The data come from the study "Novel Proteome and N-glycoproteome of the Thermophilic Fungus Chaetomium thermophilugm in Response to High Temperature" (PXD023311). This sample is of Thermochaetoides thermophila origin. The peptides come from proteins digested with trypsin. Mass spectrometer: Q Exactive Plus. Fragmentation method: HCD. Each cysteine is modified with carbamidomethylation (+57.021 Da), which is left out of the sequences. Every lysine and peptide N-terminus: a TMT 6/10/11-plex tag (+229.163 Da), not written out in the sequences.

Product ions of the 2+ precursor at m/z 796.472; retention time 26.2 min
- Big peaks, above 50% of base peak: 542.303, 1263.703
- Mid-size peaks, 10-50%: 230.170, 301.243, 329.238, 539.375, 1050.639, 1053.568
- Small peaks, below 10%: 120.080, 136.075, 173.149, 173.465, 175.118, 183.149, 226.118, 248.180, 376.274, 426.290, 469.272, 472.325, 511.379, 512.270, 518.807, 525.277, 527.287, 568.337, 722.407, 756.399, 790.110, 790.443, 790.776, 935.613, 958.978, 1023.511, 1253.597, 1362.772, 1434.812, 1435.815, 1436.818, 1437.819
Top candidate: VPIPSIVDPQAAR
Estimated confidence: 99%
Competing matches: none
Calculated monoisotopic mass: 1590.9296 Da | Share of listed intensity explained: 82% | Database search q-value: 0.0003 | Protein match: DUF7053 domain-containing protein (CTHT_0031450, G0S4L7) | Protein's organism: Chaetomium thermophilum | Precursor neutral mass: 1590.929 Da | Residues the ladder does not order: P4-I6, P9-A12
Ions assigned:
- y5, 542.303
- y12, 1263.703
- b1, 329.238
- intact tag, 230.170
- a1, 301.243
- b8, 1050.639
- y10, 1053.568
- b3, 539.375
- int(PSIVD), 512.270
- y1, 175.118
- a3, 511.379
- b2, 426.290
- y5-NH3, 525.277
- y10^2, 527.287
- int(PQ), 226.118
- y7, 756.399
- b7, 935.613